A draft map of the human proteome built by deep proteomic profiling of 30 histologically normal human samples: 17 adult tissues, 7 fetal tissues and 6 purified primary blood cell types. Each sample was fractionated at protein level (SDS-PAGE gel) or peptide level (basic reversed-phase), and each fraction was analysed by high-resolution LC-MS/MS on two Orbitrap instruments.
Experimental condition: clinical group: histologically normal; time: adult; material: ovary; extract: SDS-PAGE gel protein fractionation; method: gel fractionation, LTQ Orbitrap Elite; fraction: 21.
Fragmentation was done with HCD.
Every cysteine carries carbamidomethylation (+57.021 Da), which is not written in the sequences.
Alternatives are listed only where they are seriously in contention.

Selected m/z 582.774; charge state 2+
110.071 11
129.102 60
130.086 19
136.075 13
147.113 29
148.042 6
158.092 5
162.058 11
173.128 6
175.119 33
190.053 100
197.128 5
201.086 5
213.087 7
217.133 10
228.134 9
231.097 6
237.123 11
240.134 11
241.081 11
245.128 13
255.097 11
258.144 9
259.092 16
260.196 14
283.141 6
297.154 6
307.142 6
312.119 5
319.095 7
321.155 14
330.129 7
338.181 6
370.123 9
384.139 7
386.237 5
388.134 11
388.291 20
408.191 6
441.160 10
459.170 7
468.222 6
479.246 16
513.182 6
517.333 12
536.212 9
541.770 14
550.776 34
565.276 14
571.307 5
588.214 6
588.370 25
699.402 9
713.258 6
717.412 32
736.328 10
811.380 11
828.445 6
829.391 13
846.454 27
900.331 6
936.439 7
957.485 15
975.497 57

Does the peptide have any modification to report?
Reportable modification: yes; acetylation on the N-terminus and oxidation on M1.

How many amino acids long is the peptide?
9 residues long.

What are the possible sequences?
(+42.01)-M(+15.99)EEEAEKLK, 99%

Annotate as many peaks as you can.
- b1+, 190.053
- y1-H2O+, 129.102
- y8+, 975.497
- precursor-CH4SO++, 550.776
- y6+, 717.412
- y1+, 147.113
- y7+, 846.454
- y5+, 588.370
- y3+, 388.291
- y1-NH3+, 130.086
- y8-H2O++, 479.246
- int(EE), 259.092
- y8-H2O+, 957.485
- y2+, 260.196
- y4+, 517.333
- int(EE-H2O), 241.081
- int(EK-H2O), 240.134
- b2-CH4SO+, 255.097
- a1+, 162.058
- int(EEE), 388.134
- y6-H2O+, 699.402
- int(EEE-H2O), 370.123
- int(EK), 258.144
- b3-CH4SO+, 384.139
- b2+, 319.095
- int(EEEA), 459.170
- int(EEA), 330.129
- y7-H2O+, 828.445
- int(EE-CO), 231.097
- b6-CH4SO+, 713.258
- b4-CH4SO+, 513.182
- int(EA), 201.086
- int(EEA-H2O), 312.119

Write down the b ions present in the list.
b1 and b2.